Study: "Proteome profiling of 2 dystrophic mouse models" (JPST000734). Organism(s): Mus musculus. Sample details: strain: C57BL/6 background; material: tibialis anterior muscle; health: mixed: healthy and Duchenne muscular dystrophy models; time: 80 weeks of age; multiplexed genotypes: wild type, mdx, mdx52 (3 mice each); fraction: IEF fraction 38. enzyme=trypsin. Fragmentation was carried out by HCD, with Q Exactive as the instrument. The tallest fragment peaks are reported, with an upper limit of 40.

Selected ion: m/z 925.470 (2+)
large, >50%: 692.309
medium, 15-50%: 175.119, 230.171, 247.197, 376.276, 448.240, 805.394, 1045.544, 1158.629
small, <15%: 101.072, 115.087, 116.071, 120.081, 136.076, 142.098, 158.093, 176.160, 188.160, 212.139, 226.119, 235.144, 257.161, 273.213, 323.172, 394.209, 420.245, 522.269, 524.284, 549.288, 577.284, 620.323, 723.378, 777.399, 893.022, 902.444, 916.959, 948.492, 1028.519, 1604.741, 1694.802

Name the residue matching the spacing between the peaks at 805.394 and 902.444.
The separation is 97.050, consistent with proline (P) at residue mass 97.053.

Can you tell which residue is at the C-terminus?
Arginine, R.

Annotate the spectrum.
mz,ion
175.12,y1 +R
524.28,y4 +SYV
723.38,y6 +AQ
948.49,y8 +PQ
1045.54,y9 +P
1158.63,y10 +L
448.24,b1 +[TMT6plex]-W[Dioxidation]
577.28,b2 +E
692.31,b3 +D
805.39,b4 +L
902.44,b5 +P
158.09,y1-17
257.16,y2-17
1028.52,y9-17
420.25,a1
549.29,a2
777.40,a4
916.96,parent-17^2+
226.12,int(PQ)
323.17,int(PPQ)
394.21,int(PPQA)
522.27,int(PPQAQ)
101.07,imm. Q
136.08,imm. Y
230.17,cleaved tag

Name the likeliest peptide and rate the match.
[TMT6plex]-W[Dioxidation]EDLPPQAQSYVR, probability 0.90